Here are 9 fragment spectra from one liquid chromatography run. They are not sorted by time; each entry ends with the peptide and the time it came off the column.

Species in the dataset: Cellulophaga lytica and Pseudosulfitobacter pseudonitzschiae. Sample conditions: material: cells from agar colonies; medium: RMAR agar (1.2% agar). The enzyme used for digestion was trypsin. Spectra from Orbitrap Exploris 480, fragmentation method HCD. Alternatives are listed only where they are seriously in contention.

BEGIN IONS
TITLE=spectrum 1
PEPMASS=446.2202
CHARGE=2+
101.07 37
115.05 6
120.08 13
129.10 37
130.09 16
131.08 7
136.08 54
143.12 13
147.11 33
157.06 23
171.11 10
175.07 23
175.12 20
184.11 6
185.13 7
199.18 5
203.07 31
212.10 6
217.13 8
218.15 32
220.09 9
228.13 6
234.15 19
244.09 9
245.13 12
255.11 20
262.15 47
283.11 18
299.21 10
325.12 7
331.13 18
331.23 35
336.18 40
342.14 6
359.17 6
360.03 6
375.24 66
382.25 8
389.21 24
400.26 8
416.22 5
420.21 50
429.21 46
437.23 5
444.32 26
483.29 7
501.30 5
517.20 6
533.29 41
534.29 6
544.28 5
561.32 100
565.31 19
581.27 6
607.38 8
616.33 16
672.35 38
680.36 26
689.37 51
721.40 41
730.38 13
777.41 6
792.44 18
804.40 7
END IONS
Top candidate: SDQWISR [99%]
Explained peaks: 561.32: y4, 375.24: y3, 689.37: y5, 262.15: y2, 336.18: y5-18^2, 672.35: y5-17, 101.07: immonium Q, 203.07: b2, 175.07: a2, 175.12: y1, 331.13: b3, 245.13: y2-17, 804.40: y6, 517.20: b4, 544.28: y4-17
Apparently also in the isolation window: KVATTDNYLIAK (3+, m/z 446.25): 147.11: y1, 218.15: y2, 299.21: b3, 331.23: y3, 400.26: b4, 444.32: y4, 501.30: b5, 607.38: y5, 616.33: b6, 730.38: b7
tR = 18.3 min

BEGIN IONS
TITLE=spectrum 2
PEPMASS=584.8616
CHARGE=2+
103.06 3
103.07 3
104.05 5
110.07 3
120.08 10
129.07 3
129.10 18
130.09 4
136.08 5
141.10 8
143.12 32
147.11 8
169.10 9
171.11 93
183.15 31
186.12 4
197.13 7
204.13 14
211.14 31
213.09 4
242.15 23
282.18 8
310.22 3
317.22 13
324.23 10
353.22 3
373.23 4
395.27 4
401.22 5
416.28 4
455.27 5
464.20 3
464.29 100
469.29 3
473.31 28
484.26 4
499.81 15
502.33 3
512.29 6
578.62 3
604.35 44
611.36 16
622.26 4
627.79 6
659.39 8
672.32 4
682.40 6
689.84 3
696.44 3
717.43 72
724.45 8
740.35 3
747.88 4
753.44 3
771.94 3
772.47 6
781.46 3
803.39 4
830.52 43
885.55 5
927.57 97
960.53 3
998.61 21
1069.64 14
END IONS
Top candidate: VAAPLLMGVLGK [99%]
Explained peaks: 464.29: y9^2, 927.57: y9, 171.11: b2, 717.43: y7, 604.35: y6, 830.52: y8, 143.12: a2, 211.14: internal-PL, 183.15: internal-PL-28, 473.31: y5, 242.15: b3, 998.61: y10, 129.10: y1-18, 611.36: internal-PLLMGV, 499.81: y10^2, 204.13: y2, 1069.64: y11, 317.22: y3, 324.23: internal-PLL, 169.10: internal-AP, 141.10: internal-AP-28, 147.11: y1, 282.18: internal-APL, 512.29: internal-PLLMG, 455.27: internal-PLLM, 401.22: internal-LMGV, 104.05: immonium M, 130.09: y1-17, 416.28: y4, 395.27: internal-APLL, 186.12: y2-18, 353.22: internal-AAPL, 753.44: b8
tR = 40.9 min

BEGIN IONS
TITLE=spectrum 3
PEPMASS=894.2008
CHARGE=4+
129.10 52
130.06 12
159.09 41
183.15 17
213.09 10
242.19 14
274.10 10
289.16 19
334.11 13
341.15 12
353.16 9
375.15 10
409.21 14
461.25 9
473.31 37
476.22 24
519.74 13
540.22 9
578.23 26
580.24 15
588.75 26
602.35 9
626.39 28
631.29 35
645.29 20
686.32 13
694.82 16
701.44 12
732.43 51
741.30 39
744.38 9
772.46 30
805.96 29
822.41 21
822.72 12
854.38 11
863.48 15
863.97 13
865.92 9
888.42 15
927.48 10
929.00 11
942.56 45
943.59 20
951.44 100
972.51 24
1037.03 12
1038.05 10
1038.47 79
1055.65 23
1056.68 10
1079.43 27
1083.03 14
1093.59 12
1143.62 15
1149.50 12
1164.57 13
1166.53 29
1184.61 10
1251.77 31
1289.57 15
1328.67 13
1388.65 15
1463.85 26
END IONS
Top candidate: TGDTMSDEKNPIVLESMDFPDPVIGIAVEPKTK [99%]
Explained peaks: 129.10: y1-18, 732.43: y14^2, 942.56: y9, 473.31: y4, 1251.77: y12, 772.46: y7, 805.96: y15^2, 626.39: y12^2, 1079.43: b10, 1463.85: y14, 588.75: b11^2, 972.51: y18^2, 1055.65: y10, 645.29: b12^2, 694.82: b13^2, 1388.65: b13, 863.48: y16^2, 1289.57: b12, 580.24: b11-17^2, 409.21: internal-PDPV, 686.32: b13-17^2, 334.11: internal-MSD, 1037.03: y19^2, 1093.59: y20^2, 929.00: y17^2, 375.15: b4, 274.10: b3, 213.09: internal-PD, 540.22: b10^2, 602.35: y5
tR = 41.4 min

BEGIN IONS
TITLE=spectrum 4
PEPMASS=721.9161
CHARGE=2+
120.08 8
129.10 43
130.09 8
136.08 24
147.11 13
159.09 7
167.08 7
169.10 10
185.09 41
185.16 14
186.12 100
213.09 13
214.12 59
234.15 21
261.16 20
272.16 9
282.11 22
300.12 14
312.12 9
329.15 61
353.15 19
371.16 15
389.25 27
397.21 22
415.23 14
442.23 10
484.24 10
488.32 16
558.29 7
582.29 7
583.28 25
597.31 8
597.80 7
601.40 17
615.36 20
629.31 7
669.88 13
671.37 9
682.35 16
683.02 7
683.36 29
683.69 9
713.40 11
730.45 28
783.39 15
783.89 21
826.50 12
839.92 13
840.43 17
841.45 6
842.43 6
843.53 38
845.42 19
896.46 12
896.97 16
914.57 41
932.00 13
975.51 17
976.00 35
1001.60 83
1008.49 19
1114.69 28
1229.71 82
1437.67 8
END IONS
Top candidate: NVDLSALEIVKGGK [99%]
Explained peaks: 186.12: a2, 1001.60: y10, 1229.71: y12, 329.15: b3, 214.12: b2, 129.10: y1-18, 914.57: y9, 843.53: y8, 1114.69: y11, 730.45: y7, 389.25: y4, 261.16: y3, 615.36: y12^2, 601.40: y6, 488.32: y5, 147.11: y1, 826.50: y8-17, 713.40: parent-17^2, 442.23: b4, 312.12: b3-17, 272.16: internal-LSA, 130.09: y1-17, 582.29: b6-18, 842.43: b8
tR = 31.2 min

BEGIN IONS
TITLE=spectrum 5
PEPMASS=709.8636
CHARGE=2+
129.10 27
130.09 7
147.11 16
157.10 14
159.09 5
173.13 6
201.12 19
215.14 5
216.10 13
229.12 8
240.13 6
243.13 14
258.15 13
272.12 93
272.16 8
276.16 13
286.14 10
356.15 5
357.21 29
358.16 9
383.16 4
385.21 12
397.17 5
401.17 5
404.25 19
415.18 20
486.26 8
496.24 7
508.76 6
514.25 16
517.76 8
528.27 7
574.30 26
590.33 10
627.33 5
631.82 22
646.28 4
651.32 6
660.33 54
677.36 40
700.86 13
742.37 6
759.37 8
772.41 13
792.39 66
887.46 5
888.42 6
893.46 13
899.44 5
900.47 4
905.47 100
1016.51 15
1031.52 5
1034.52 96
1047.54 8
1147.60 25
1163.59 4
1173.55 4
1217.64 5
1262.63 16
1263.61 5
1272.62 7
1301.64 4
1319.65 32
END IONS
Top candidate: VGDLELDSWKEK [99%]
Explained peaks: 905.47: y7, 1034.52: y8, 272.12: b3, 792.39: y6, 660.33: y11^2, 677.36: y5, 1319.65: y11, 357.21: a4, 129.10: a2, 574.30: y9^2, 1147.60: y9, 631.82: y10^2, 415.18: internal-GDLE, 404.25: y3, 201.12: internal-DL-28, 514.25: b5, 1262.63: y10, 147.11: y1, 1016.51: y8-18, 157.10: b2, 243.13: internal-LE, 258.15: y2-18, 700.86: parent-18^2, 276.16: y2, 385.21: b4, 590.33: y4, 286.14: internal-GDL, 358.16: internal-DLE, 229.12: internal-DL, 517.76: y8^2, 486.26: a5, 1272.62: b11, 496.24: b5-18, 130.09: y1-17, 508.76: y8-18^2, 651.32: y11-18^2, 742.37: b7, 627.33: b6, 887.46: y7-18, 215.14: internal-LE-28, 159.09: immonium W, 1301.64: y11-18
tR = 26.7 min

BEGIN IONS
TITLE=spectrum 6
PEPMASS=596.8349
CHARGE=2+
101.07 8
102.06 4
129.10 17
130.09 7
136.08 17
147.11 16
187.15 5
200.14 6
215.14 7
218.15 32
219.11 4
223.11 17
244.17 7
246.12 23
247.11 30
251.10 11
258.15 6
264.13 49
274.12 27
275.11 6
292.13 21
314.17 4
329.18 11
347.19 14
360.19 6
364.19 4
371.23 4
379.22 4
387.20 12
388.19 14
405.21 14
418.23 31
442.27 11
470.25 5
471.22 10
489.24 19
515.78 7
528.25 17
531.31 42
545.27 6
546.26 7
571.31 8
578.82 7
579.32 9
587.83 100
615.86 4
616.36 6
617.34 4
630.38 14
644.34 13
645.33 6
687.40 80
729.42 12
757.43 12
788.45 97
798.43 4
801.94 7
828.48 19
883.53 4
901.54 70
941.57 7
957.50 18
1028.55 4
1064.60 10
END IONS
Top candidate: QYLTGVLAEAK [99%]
Explained peaks: 587.83: parent-18^2, 788.45: y8, 687.40: y7, 901.54: y9, 264.13: a2, 531.31: y5, 218.15: y2, 418.23: y4, 274.12: b2-18, 292.13: b2, 489.24: b4-17, 957.50: b9-18, 129.10: y1-18, 136.08: immonium Y, 147.11: y1, 347.19: y3, 405.21: b3, 388.19: b3-17, 630.38: y6, 644.34: b6-18, 757.43: b7-18, 387.20: b3-18, 442.27: y9-18^2, 329.18: y3-18, 1064.60: y10, 101.07: a1, 546.26: b5-17, 215.14: internal-LT, 130.09: y1-17, 275.11: b2-17, 258.15: internal-TGV, 545.27: b5-18, 200.14: y2-18, 187.15: internal-LT-28, 371.23: internal-LTGV, 102.06: immonium E, 1028.55: b10-18, 883.53: y9-18, 314.17: internal-LAE
tR = 29.0 min

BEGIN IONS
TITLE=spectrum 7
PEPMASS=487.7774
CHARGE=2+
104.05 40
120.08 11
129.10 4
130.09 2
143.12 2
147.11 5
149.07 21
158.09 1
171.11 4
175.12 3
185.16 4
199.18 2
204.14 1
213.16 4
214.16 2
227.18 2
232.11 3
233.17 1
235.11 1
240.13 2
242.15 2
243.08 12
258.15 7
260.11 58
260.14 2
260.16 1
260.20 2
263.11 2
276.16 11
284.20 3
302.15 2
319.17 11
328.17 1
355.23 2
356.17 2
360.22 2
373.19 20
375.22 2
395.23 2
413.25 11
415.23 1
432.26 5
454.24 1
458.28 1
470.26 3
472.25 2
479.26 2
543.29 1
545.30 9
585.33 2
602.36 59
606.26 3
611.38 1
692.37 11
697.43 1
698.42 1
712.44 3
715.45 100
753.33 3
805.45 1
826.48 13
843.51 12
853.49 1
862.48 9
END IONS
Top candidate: MQLLGIGSR [99%]
Explained peaks: 715.45: y7, 602.36: y6, 260.11: b2, 104.05: immonium M, 373.19: b3, 826.48: y8-17, 843.51: y8, 243.08: b2-17, 319.17: y3, 413.25: y8-18^2, 258.15: internal-IGS, 432.26: y4, 171.11: internal-LG, 175.12: y1, 232.11: a2, 284.20: internal-LLG, 302.15: y3-17, 227.18: internal-LL, 479.26: parent-17^2, 356.17: b3-17, 472.25: y5-17, 214.16: internal-QL-28, 199.18: internal-LL-28, 242.15: internal-QL, 240.13: internal-IGS-18, 585.33: y6-17, 143.12: internal-LG-28, 355.23: internal-QLL, 697.43: y7-18, 158.09: y1-17, 698.42: y7-17, 415.23: y4-17
tR = 30.1 min

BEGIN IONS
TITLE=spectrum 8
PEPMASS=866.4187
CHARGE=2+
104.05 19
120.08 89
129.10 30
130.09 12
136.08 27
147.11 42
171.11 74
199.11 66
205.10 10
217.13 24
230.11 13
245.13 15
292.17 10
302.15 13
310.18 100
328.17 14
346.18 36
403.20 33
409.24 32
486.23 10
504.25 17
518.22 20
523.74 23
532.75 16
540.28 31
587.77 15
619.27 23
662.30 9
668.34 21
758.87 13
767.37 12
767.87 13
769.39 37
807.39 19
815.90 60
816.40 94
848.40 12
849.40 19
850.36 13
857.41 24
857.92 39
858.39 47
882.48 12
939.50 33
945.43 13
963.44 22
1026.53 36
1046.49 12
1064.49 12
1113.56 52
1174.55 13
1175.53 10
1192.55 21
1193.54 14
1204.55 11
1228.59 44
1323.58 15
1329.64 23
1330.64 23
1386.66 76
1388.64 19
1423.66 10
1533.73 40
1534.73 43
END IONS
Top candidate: TPFGTDSSGLTQMVYK [99%]
Explained peaks: 310.18: y2, 816.40: y15^2 isotope, 120.08: immonium F, 1386.66: y13, 171.11: a2, 199.11: b2, 815.90: y15^2, 1113.56: y10, 1228.59: y11, 1534.73: y14 isotope, 147.11: y1, 1533.73: y14, 857.92: parent-18^2 isotope, 769.39: y6, 346.18: b3, 1026.53: y9, 939.50: y8, 403.20: b4, 409.24: y3, 540.28: y4, 129.10: y1-18, 136.08: immonium Y, 857.41: parent-18^2, 217.13: internal-PF-28, 619.27: b6, 1330.64: y12 isotope, 1329.64: y12, 963.44: b10, 1192.55: b12, 668.34: y5, 518.22: internal-PFGTD, 104.05: immonium M, 504.25: b5, 245.13: internal-PF, 328.17: b3-18, 302.15: internal-PFG, 1174.55: b12-18, 767.87: y14^2 isotope, 945.43: b10-18, 230.11: internal-TQ, 850.36: b9, 1046.49: b11-18, 1064.49: b11, 882.48: y7, 767.37: y14^2, 130.09: y1-17, 292.17: y2-18, 486.23: b5-18, 205.10: internal-FG, 1175.53: b12-17
tR = 32.4 min

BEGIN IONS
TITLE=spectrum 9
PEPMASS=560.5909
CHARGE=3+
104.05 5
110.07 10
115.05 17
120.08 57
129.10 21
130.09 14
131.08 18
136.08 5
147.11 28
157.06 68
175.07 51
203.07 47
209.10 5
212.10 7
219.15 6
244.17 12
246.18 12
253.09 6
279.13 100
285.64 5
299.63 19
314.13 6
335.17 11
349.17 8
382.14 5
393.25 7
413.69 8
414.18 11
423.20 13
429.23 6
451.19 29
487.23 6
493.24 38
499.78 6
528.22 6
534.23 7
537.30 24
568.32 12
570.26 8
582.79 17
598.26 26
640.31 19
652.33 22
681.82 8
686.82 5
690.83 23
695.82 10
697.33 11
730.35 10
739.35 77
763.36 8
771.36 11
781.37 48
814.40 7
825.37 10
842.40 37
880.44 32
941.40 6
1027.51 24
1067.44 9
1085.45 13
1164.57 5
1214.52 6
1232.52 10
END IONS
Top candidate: SDPTDHFVEDGSFVK [99%]
Explained peaks: 739.35: y13^2, 120.08: immonium F, 175.07: a2, 781.37: y7, 203.07: b2, 493.24: y13^3, 880.44: y8, 451.19: internal-PTDH, 147.11: y1, 598.26: internal-PTDHF, 537.30: y5, 1027.51: y9, 690.83: y12^2, 652.33: y6, 129.10: y1-18, 582.79: y10^2, 130.09: y1-17, 246.18: y2, 697.33: internal-PTDHFV, 730.35: y13-18^2, 110.07: immonium H, 763.36: y7-18, 681.82: y12-18^2, 393.25: y3, 253.09: internal-DH, 314.13: internal-DPT, 1164.57: y10
tR = 26.0 min